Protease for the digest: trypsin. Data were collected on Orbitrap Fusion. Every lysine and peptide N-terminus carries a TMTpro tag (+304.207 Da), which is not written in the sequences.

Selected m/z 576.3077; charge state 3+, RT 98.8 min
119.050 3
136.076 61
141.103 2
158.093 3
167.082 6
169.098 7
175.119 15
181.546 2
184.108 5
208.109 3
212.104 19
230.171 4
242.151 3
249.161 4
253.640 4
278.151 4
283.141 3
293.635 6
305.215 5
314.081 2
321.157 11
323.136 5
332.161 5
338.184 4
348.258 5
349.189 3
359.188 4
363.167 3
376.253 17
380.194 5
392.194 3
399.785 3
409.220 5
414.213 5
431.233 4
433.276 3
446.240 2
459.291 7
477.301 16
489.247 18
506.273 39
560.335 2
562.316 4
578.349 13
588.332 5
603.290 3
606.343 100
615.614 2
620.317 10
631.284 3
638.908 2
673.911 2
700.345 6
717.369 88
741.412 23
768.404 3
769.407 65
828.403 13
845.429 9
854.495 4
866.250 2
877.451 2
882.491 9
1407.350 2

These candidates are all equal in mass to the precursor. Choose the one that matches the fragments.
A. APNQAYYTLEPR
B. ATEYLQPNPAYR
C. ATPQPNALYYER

Best fit: B
Matched b and y ions by option: 2 for A, 14 for B and 3 for C.

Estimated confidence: high
Labelled peaks: 136.076 [immonium Y]; 141.103 [internal PA-CO]; 158.093 [y1-NH3]; 169.098 [internal PA]; 175.119 [y1]; 184.108 [internal PN-CO]; 212.104 [internal PN]; 242.151 [internal LQ]; 253.640 [y4^2+]; 283.141 [internal NPA]; 305.215 [whole tag]; 321.157 [y2-NH3]; 332.161 [internal PAY]; 338.184 [y2]; 348.258 [a1]; 359.188 [y6^2+]; 376.253 [b1]; 380.194 [internal PNPA]; 392.194 [y3-NH3]; 409.220 [y3]; 459.291 [b2-H2O]; 477.301 [b2]; 489.247 [y4-NH3]; 506.273 [y4]; 578.349 [a3]; 588.332 [b3-H2O]; 603.290 [y5-NH3]; 606.343 [b3]; 620.317 [y5]; 700.345 [y6-NH3]; 717.369 [y6]; 741.412 [a4]; 769.407 [b4]; 828.403 [y7-NH3]; 845.429 [y7]; 854.495 [a5]; 882.491 [b5]